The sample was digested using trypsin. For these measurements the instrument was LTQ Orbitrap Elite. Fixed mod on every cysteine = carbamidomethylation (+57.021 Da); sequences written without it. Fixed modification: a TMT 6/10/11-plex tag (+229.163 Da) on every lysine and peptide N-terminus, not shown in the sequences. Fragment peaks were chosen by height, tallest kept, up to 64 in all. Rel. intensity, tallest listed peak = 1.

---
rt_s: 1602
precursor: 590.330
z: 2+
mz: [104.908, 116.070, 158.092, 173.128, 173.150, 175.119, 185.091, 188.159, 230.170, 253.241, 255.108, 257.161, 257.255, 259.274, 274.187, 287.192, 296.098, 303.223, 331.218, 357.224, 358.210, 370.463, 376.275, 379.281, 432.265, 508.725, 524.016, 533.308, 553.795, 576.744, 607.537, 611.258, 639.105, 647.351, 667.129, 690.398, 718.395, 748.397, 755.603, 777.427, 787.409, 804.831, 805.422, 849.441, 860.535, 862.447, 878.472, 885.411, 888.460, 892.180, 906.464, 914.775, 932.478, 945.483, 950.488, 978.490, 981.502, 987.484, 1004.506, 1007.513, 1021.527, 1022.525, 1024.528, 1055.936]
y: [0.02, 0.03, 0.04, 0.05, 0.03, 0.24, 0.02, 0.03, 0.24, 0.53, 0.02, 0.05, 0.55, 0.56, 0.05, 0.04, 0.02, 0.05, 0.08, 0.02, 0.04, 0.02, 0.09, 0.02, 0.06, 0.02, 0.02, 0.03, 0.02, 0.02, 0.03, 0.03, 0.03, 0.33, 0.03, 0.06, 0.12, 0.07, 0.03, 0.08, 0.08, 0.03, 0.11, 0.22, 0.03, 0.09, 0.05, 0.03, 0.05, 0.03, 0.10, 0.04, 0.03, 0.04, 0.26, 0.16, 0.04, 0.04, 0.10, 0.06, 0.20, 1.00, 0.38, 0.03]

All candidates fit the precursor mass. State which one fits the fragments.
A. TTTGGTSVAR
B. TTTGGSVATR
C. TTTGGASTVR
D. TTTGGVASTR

Choice C (TTTGGASTVR). b and y ions matched: 7 for A, 7 for B, 11 for C and 7 for D.

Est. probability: 99%
Marked peaks:
158.092: y1-NH3+
175.119: y1+
230.170: cleaved tag
257.161: y2-NH3+
274.187: y2+
303.223: a1+
331.218: b1+
357.224: y3-H2O+
358.210: y3-NH3+
432.265: b2+
533.308: b3+
647.351: b5+
690.398: a6+
718.395: b6+
748.397: y8+
777.427: a7+
787.409: b7-H2O+
805.422: b7+
849.441: y9+
878.472: a8+
888.460: b8-H2O+
906.464: b8+